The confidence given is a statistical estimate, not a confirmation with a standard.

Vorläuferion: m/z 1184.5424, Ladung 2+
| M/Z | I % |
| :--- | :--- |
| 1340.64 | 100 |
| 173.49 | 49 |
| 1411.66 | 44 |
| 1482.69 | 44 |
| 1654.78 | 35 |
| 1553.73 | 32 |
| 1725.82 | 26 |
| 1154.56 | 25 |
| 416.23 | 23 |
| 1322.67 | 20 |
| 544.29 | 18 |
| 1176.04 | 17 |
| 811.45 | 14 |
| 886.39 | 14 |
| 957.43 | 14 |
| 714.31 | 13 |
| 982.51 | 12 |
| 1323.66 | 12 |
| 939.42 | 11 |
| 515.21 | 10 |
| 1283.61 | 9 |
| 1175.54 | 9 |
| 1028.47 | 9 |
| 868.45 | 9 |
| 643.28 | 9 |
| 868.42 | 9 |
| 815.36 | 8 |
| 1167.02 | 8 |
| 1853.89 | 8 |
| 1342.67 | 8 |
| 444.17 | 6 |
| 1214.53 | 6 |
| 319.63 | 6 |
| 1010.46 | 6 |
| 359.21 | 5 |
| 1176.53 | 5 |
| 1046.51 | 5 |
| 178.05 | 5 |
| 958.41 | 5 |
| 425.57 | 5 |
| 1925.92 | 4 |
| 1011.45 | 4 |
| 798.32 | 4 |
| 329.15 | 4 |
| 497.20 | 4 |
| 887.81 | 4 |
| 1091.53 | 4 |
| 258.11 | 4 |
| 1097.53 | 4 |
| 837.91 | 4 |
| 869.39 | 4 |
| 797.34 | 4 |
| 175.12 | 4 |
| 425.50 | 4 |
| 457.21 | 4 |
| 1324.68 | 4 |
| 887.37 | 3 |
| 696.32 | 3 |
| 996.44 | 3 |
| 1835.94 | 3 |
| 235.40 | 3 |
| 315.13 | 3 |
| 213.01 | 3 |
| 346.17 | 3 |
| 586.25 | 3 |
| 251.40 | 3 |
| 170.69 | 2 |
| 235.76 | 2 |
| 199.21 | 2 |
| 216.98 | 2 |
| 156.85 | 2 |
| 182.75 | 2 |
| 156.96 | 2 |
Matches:
#1 GEQEAQATAAAGEGDNGPGLQGPSR, probability 99%
Mods: none; Formula: C94H150N32O40; Calculated mass: 2367.0687 Da; Mass error: +0.6 ppm; Share of listed intensity explained: 73%; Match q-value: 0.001; Protein's organism: Homo sapiens; Measured neutral mass: 2367.070 Da; Specificity: one end was not made by the enzyme; Order not fixed by the main ion series: G1-Q3, N16-G17, P18-L20, P23-S24
Fragment annotation:
y1: 175.12
int. EQ: 258.11
b3: 315.13
int. QEA: 329.15
y3: 359.21
y4: 416.23
b4: 444.17
int. QEAQ: 457.21
b5-H2O: 497.20
b5: 515.21
y5: 544.29
b6: 643.28
b7: 714.31
b8-H2O: 797.34
b8-NH3: 798.32
y8: 811.45
b8: 815.36
b9: 886.39
b10-H2O: 939.42
b10: 957.43
y10: 982.51
b11-H2O: 1010.46
b11-NH3: 1011.45
b11: 1028.47
y11: 1097.53
y12: 1154.56
p-H2O^2+: 1175.54
p-NH3^2+: 1176.04
b13: 1214.53
y13: 1283.61
y14: 1340.64
y15: 1411.66
y16: 1482.69
y17: 1553.73
y18: 1654.78
y19: 1725.82
y20: 1853.89

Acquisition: The sample was taken from Homo sapiens. Conditions of this sample: material: recombinant acetylated p53 with Sirt1; genotype: p53 wild type (tetrameric), acetylated by p300; treatment: Sirt1 deacetylation with NAD+; time: 0 min after Sirt1 addition; extract: ArgC digest. Ion dissociation was performed by HCD.